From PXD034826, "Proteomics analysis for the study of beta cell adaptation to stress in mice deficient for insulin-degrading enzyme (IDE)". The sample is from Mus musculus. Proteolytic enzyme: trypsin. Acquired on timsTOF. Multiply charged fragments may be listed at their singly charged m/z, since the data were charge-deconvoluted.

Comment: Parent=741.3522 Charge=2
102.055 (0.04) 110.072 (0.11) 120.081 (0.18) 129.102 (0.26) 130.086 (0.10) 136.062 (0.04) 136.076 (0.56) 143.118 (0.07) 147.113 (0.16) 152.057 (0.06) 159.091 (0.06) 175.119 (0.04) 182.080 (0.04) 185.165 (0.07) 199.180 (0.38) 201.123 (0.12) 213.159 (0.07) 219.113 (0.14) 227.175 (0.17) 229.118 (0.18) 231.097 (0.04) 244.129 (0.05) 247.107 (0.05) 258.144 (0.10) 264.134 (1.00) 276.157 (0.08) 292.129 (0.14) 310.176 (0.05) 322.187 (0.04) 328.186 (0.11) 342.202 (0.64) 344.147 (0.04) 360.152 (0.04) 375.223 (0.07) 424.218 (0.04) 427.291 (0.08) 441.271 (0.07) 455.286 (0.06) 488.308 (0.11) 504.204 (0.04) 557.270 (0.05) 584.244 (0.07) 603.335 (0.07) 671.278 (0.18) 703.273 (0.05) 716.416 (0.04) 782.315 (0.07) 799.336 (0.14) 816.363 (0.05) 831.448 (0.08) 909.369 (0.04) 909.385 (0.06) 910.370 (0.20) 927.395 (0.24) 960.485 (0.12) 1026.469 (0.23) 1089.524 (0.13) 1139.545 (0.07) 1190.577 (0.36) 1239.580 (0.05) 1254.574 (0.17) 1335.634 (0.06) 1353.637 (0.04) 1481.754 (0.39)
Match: (+57.02)-AYTEEDLDLVEK (likely, 80%)
Observed mass: 1480.690 Da
Peak assignments: {"y_1 +K": 147.11, "y_2 +E": 276.16, "y_3 +V": 375.22, "y_4 +L": 488.31, "y_5 +D": 603.34, "y_6 +L": 716.42, "y_7 +D": 831.45, "y_8 +E": 960.49, "y_9 +E": 1089.52, "y_10 +T": 1190.58, "y_11 +Y": 1353.64, "b_2 +(+57.02)-AY": 292.13, "y_1-H2O": 129.10, "y_1-NH3": 130.09, "y_2-H2O": 258.14, "y_11-H2O": 1335.63, "b_4-H2O": 504.20, "a_2": 264.13, "internal-DLV": 328.19, "internal-LDL": 342.20, "internal-DLD": 344.15, "internal-LDLV": 441.27, "E immonium": 102.06, "Y immonium": 136.08}